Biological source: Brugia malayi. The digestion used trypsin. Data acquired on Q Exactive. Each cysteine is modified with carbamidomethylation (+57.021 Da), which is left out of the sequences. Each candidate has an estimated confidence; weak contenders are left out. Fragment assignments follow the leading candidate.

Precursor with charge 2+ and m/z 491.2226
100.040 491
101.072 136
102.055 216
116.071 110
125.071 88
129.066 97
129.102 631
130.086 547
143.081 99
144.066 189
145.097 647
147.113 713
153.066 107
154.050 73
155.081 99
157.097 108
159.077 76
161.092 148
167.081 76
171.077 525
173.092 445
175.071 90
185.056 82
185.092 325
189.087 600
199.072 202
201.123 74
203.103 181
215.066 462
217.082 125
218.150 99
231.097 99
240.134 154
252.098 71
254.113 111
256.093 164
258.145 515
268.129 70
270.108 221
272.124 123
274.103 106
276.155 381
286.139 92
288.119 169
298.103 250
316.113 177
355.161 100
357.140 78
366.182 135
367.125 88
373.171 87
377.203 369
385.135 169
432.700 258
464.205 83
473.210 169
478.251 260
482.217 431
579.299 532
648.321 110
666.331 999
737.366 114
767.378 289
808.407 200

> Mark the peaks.
666.331 is y(6) | 147.113 is y(1) | 129.102 is y(1)-H2O | 189.087 is int TS | 130.086 is y(1)-NH3 | 579.299 is y(5) | 171.077 is int TS-H2O | 258.145 is y(2)-H2O | 100.040 is b(1) | 215.066 is b(2) | 482.217 is precursor-H2O++ | 276.155 is y(2) | 377.203 is y(3) | 185.092 is int TT-H2O | 767.378 is y(7) | 478.251 is y(4) | 432.700 is y(8)-H2O++ | 298.103 is b(3)-H2O | 102.055 is imm. E | 199.072 is int DT-H2O | 203.103 is int TT | 316.113 is b(3) | 288.119 is a(3) | 385.135 is b(4)-H2O | 161.092 is int TS-CO | 217.082 is int DT | 648.321 is y(6)-H2O | 231.097 is int TE

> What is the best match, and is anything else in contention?
* [Acetyl]-GDTSTTTEK (very strong)